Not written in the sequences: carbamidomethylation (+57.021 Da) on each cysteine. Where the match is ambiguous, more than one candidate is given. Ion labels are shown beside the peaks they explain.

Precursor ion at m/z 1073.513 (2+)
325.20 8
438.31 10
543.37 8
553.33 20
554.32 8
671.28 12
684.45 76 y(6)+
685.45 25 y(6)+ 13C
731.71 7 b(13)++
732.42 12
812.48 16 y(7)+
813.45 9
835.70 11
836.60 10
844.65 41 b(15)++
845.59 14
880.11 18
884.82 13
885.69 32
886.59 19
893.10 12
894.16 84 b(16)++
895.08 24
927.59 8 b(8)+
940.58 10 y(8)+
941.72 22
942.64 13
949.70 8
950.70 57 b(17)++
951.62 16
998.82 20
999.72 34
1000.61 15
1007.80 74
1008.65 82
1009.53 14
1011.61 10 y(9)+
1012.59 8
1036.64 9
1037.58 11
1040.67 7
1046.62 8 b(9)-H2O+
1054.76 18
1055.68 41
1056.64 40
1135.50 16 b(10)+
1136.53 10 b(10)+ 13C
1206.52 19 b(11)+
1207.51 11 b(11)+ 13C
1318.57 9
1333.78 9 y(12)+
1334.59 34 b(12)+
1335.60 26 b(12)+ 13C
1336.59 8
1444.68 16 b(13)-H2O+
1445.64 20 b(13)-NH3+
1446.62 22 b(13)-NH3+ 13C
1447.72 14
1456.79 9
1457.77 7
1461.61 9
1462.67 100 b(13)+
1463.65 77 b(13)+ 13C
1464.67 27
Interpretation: [Acetyl]-VYAGNEHNHAAQQPQVLDI (60%)
Measured neutral mass: 2145.011 Da

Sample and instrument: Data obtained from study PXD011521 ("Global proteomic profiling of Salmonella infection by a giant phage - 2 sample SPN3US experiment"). Cleavage enzyme: trypsin. Analysis was carried out on LTQ Orbitrap Velos. MS2 resolution: low (0.5 m/z tolerance).